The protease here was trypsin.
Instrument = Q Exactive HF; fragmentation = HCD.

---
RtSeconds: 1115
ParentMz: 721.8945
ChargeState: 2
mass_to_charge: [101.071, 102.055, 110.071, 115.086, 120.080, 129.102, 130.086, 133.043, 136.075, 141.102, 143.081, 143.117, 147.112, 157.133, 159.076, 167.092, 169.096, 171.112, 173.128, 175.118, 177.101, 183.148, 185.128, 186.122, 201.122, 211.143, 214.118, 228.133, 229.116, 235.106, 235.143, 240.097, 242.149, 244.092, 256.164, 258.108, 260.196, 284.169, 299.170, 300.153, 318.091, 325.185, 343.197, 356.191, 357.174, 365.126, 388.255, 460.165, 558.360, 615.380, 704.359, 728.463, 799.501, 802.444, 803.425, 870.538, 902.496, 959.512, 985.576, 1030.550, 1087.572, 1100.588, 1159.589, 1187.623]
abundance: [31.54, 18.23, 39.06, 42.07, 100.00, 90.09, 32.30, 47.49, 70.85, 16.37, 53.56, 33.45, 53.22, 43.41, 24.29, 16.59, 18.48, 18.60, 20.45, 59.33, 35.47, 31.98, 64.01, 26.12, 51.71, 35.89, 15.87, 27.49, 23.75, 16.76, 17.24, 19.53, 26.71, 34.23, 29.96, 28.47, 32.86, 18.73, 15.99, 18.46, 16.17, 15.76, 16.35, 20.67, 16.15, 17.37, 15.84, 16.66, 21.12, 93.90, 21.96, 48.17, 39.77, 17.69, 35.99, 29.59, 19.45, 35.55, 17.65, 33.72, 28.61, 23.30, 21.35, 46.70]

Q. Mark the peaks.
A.
  147.112 y1
  260.196 y2
  388.255 y3
  558.360 y5
  615.380 y6
  728.463 y7
  799.501 y8
  870.538 y9
  1100.588 y11
  1187.623 y12
  143.081 b2
  256.164 b3
  343.197 b4
  129.102 y1-H2O
  130.086 y1-NH3
  325.185 b4-H2O
  115.086 a2
  228.133 int IGG
  242.149 int AIG
  258.108 int DAA
  299.170 int GLQ
  318.091 int SDD
  356.191 int GGLQ
  101.071 immonium Q

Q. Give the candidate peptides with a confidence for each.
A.
* AALSDDAAIGGLQLK (confidence 99%)

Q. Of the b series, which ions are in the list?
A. b2, b3 and b4.

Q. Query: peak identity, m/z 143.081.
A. m/z 143.081 is b2: the first 2 residues (AA), charge 1+.

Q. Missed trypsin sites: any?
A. None.

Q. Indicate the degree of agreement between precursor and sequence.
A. The error is -2.2 ppm relative to the theoretical m/z of 721.8961.